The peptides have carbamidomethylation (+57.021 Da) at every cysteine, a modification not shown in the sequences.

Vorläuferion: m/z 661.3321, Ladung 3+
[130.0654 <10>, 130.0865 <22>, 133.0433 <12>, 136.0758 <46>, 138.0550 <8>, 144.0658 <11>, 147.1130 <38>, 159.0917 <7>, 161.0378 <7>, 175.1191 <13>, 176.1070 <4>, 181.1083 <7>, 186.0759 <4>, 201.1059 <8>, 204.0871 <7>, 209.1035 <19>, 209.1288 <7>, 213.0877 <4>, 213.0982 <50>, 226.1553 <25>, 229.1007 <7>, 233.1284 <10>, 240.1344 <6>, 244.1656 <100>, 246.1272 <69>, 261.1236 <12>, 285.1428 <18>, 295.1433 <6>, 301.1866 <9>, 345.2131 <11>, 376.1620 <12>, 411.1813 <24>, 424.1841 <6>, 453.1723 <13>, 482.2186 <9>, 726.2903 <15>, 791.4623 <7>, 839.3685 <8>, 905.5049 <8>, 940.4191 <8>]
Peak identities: 244.1656 [y2], 246.1272 [a2], 136.0758 [immonium Y], 147.1130 [y1], 226.1553 [y2-H2O], 411.1813 [b3], 130.0865 [y1-NH3], 209.1035 [internal HA], 726.2903 [b6], 453.1723 [internal HAED], 133.0433 [a1], 345.2131 [y3], 482.2186 [b4], 905.5049 [y8], 839.3685 [b7], 940.4191 [b8], 181.1083 [internal HA-CO], 791.4623 [y7]
Putative peptide: CIHAEDITHNGIIYTPK
Probability: 99%
Modified residues: only the fixed ones; Elemental formula: C87H136N24O27S; Intensity explained: 66%; Cleavages seen: 10 of 16; Source protein: Pregnancy zone protein (LOC100061763, F6REX3); Residues: 641-657; Protein's organism: Equus caballus

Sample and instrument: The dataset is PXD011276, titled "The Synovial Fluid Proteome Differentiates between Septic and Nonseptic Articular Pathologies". Biological source: Equus caballus. The study profiles the equine synovial fluid proteome to find protein markers that separate septic from non-septic joint disease, and osteoarthritis from osteochondrosis. Synovial fluid from clinically diagnosed horses and from healthy abattoir joints was compared by label-free quantitative proteomics. The runs here cover the healthy, osteoarthritis and osteochondrosis groups. Sample conditions: material: synovial fluid; health: osteochondrosis; extract: ProteoMiner low-abundance protein enrichment, on-bead tryptic digest. Protease: trypsin. Mass spectrometer used: Q Exactive.